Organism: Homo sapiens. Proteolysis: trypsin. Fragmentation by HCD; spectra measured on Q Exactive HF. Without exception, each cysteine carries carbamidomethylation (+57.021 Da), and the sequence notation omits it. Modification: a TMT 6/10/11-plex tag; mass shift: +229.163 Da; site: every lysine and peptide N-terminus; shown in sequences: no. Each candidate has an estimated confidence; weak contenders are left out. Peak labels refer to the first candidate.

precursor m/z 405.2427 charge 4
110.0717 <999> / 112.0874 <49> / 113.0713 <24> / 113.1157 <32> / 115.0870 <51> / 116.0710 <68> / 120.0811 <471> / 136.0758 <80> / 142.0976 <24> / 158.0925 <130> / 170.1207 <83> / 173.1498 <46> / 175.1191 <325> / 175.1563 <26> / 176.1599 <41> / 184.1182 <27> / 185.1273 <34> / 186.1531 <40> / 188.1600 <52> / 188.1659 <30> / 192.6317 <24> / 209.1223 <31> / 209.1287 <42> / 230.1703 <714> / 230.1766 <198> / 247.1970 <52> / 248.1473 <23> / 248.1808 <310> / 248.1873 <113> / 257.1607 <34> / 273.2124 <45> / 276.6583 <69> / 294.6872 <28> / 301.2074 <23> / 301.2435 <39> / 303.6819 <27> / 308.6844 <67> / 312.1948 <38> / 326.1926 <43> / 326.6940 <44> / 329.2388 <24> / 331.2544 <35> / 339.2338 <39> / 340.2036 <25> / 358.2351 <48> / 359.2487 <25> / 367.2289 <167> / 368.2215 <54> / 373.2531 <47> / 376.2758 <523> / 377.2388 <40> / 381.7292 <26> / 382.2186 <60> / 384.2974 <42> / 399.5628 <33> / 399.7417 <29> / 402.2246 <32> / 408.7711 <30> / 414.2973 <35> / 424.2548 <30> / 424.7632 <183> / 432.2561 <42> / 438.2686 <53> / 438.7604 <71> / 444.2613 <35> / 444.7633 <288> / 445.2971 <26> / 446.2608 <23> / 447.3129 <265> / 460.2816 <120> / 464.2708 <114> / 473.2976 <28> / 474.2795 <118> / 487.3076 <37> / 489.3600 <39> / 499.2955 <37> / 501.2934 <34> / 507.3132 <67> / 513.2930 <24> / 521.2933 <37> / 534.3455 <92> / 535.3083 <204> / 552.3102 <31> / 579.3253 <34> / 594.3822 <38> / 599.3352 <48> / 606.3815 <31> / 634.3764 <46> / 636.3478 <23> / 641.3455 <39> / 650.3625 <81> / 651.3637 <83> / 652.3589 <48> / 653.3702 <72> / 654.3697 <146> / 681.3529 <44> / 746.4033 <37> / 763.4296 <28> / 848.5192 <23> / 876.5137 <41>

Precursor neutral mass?
Taking the proton mass 1.00728 off the m/z and then multiplying by 4 gives 1616.942 Da.

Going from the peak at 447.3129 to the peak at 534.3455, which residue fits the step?
Observed 87.0326, residue mass 87.0320, matched to serine (S).

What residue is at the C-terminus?
Lysine [K].

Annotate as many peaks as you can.
y1 +K: 376.2758
y2 +A: 447.3129
y3 +S: 534.3455
b3²⁺ +TRE: 308.6844
b4 +F: 763.4296
b4²⁺: 382.2186
b5 +L: 876.5137
b5²⁺: 438.7604
b6²⁺ +A: 474.2795
y1-NH3: 359.2487
b3-NH3: 599.3352
b4-NH3: 746.4033
a5: 848.5192
immonium H: 110.0717
immonium R-NH3: 112.0874
immonium F: 120.0811
intact tag: 230.1703

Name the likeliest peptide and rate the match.
TREFLAHSAK [near certain]